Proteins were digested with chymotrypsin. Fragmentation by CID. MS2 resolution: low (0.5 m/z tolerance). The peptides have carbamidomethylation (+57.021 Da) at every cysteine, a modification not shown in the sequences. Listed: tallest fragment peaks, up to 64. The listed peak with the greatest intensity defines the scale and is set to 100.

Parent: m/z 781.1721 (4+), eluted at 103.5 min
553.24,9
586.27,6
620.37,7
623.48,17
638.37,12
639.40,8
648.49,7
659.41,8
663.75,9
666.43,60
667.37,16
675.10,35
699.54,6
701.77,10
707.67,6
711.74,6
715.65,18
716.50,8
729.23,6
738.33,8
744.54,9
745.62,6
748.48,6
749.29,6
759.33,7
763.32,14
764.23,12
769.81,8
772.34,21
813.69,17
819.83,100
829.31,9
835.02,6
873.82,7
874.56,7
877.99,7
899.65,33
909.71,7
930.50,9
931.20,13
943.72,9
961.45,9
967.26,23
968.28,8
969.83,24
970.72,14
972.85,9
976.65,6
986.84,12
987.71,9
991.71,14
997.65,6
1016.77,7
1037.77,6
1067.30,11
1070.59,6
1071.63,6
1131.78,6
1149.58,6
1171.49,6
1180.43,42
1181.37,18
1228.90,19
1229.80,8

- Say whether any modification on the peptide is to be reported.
  The answer is no.

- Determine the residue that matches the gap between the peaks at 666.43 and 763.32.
  A difference of 96.89 is observed; it matches proline (P), residue mass 97.05.

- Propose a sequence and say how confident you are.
  ARNPNLPPETVDSLKNILTSNNIDVKKM (almost certain, 99%)

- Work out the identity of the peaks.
  553.24 [b5], 620.37 [y5], 638.37 [a6], 666.43 [b6], 667.37 [b6+i], 763.32 [b7], 819.83 [y22³⁺], 909.71 [y16²⁺], 930.50 [b17²⁺], 961.45 [y8], 967.26 [y17²⁺], 991.71 [b27³⁺], 1016.77 [y18²⁺], 1037.77 [b19²⁺], 1067.30 [y19²⁺], 1149.58 [y10], 1180.43 [y21²⁺], 1228.90 [y22²⁺]

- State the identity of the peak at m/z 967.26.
  At m/z 967.26: y17²⁺, corresponding to the last 17 residues (DSLKNILTSNNIDVKKM), charge 2+.

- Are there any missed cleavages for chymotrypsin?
  After L14 and L18; 2 in total.